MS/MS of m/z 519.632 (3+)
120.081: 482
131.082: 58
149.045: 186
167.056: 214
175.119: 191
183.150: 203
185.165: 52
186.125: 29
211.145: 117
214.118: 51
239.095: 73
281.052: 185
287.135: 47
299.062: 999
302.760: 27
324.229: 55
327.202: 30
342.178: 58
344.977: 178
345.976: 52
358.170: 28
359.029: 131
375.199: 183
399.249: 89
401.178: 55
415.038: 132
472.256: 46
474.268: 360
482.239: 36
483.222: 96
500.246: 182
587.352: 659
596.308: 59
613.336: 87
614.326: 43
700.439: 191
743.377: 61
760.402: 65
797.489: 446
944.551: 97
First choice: SAQNVIFPILVAER, 99%
Share of listed intensity explained: 64%; Cleavages seen: 10 of 13; Protein match: NADH dehydrogenase [ubiquinone] 1 alpha subcomplex subunit 13 (ND-B16.6, Q9W402)
Identified fragments: 120.081 -> imm. F; 131.082 -> a2; 175.119 -> y1; 183.150 -> internal PI-CO; 186.125 -> internal NV-CO; 211.145 -> internal PI; 214.118 -> internal NV; 287.135 -> b3; 324.229 -> internal PIL; 327.202 -> internal NVI; 342.178 -> internal QNV; 358.170 -> y3-NH3; 375.199 -> y3; 399.249 -> y7^2+; 401.178 -> b4; 472.256 -> a5; 474.268 -> y4; 482.239 -> b5-H2O; 483.222 -> b5-NH3; 500.246 -> b5; 587.352 -> y5; 596.308 -> b6-NH3; 613.336 -> b6; 700.439 -> y6; 743.377 -> b7-NH3; 760.402 -> b7; 797.489 -> y7; 944.551 -> y8

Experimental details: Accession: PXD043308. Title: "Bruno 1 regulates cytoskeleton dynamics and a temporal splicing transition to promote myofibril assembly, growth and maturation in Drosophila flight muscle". The sample derives from Drosophila melanogaster. The study examines how the CELF family RNA-binding protein Bruno 1 (Bru1) controls myofibril assembly, growth and maturation and a developmental splicing transition in Drosophila indirect flight muscle. Whole-proteome label-free mass spectrometry compared control (w1118) and bru1 mutant (bru1M2) flight muscle at 72 h after puparium formation and in 1-day adults, with 4 biological replicates per genotype, alongside mRNA-Seq. Experimental condition: material: flight muscle. Cleaved with trypsin. Fragmentation was carried out by HCD, with Q Exactive HF as the instrument.